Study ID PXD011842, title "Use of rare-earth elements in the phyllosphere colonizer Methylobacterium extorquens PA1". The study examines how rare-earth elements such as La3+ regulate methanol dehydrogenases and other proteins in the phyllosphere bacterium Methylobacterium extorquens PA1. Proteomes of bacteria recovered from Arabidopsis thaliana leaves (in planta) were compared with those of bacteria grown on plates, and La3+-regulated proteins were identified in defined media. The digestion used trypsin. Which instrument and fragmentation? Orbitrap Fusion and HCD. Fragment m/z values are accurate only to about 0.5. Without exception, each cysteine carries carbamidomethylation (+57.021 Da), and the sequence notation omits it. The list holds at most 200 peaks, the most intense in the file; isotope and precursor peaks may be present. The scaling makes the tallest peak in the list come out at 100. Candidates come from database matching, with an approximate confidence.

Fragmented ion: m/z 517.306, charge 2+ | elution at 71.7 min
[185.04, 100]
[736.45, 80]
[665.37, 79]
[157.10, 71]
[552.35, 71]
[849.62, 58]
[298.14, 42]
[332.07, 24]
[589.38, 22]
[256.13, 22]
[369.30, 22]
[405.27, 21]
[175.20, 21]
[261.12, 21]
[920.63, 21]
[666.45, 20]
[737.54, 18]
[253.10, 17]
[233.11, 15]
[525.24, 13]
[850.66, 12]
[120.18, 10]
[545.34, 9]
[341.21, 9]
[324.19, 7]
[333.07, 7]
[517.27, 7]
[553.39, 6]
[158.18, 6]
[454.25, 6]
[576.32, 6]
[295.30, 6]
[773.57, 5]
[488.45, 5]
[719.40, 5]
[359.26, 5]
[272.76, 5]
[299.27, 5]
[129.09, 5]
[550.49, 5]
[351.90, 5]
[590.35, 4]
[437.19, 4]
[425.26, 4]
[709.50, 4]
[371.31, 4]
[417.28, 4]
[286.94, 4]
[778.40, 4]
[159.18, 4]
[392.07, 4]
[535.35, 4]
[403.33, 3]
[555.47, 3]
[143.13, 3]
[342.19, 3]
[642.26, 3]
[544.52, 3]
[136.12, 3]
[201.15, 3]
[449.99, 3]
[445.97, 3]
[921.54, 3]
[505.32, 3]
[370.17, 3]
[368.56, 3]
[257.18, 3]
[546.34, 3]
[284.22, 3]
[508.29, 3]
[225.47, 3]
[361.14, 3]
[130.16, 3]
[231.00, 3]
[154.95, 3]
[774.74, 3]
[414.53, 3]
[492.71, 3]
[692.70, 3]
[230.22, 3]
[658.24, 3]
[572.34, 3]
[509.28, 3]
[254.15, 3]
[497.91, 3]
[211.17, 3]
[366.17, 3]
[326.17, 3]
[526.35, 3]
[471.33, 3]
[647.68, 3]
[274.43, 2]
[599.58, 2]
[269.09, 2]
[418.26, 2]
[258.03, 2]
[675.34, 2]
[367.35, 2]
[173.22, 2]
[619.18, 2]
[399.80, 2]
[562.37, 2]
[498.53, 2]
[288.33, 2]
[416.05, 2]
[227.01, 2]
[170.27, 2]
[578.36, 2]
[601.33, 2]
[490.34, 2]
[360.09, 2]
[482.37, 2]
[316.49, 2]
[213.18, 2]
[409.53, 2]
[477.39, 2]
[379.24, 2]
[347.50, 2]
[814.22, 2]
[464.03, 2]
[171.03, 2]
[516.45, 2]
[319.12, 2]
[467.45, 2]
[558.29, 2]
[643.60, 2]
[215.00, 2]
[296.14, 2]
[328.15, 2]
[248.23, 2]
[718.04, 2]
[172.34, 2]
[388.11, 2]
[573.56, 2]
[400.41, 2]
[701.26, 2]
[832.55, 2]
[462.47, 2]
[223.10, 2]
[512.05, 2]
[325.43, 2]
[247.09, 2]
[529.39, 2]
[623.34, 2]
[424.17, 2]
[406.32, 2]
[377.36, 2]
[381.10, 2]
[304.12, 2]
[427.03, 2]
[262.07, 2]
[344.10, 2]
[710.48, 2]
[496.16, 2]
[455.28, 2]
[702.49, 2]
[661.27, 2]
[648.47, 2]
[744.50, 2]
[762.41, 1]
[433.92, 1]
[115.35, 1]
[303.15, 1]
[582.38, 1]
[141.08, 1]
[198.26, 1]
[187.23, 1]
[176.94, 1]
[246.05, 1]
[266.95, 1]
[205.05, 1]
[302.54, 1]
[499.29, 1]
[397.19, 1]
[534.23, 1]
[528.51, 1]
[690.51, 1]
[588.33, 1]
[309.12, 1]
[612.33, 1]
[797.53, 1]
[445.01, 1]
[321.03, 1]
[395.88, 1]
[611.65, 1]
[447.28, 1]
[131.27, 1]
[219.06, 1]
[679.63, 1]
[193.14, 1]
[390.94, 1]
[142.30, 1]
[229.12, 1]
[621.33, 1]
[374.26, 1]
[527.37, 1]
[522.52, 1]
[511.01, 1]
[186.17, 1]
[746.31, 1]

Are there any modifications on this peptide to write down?
Nope.

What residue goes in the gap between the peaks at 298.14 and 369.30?
A difference of 71.16 is observed; it matches alanine (A), residue mass 71.04.

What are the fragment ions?
175.20 (y1); 405.27 (y3); 552.35 (y4); 665.37 (y5); 736.45 (y6); 849.62 (y7); 920.63 (y8); 185.04 (b2); 298.14 (b3); 369.30 (b4); 535.35 (y4-NH3); 719.40 (y6-NH3); 157.10 (a2); 120.18 (imm. F); 370.17 (b4 isotope); 406.32 (y3 isotope); 553.39 (y4 isotope); 666.45 (y5 isotope); 737.54 (y6 isotope); 850.66 (y7 isotope); 921.54 (y8 isotope)

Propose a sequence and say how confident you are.
LALALFTER, probability 0.99

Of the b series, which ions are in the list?
b2, b3 and b4.

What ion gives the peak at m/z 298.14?
m/z 298.14 is assigned as b3, that is, the first 3 residues (LAL), charge 1+.